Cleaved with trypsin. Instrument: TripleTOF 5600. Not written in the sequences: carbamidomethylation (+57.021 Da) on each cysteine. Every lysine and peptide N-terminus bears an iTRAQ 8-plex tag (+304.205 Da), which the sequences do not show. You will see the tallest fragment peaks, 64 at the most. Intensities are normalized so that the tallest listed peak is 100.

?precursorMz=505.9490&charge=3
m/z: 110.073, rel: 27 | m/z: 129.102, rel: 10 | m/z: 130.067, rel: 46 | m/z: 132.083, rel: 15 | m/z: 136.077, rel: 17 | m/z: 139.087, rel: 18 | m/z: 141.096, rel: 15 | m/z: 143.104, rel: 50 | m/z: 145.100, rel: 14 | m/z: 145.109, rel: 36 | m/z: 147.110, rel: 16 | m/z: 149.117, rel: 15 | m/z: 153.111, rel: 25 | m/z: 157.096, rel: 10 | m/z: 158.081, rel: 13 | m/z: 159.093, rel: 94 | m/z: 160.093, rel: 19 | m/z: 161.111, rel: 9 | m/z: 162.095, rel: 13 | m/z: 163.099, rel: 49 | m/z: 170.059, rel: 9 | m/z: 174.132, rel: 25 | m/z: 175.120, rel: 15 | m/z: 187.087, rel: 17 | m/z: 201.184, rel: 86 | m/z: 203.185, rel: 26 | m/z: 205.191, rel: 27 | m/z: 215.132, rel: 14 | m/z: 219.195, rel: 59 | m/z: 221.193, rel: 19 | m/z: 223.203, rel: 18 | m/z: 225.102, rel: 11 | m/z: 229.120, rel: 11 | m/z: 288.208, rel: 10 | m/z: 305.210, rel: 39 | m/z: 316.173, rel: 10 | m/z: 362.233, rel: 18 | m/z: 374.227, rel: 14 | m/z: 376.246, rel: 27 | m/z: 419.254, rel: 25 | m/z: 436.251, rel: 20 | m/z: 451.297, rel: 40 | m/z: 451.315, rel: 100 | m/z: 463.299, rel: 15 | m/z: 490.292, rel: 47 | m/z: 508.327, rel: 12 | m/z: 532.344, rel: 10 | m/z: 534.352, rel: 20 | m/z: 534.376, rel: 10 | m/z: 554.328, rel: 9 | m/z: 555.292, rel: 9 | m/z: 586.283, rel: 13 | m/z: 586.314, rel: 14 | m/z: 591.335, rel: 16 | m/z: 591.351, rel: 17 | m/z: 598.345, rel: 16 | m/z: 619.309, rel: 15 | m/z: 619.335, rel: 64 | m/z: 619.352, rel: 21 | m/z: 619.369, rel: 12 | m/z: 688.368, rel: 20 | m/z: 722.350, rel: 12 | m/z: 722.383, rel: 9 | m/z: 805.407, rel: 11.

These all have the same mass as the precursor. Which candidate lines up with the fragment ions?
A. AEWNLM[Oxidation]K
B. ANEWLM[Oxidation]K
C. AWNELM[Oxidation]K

ANEWLM[Oxidation]K (B).

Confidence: 99%
Peak labels:
- y1, 451.315
- immonium W, 159.093
- b3, 619.335
- b2, 490.292
- cleaved tag, 305.210
- b1, 376.246
- y2-CH4SO, 534.352
- a3, 591.335
- y2, 598.345
- b4, 805.407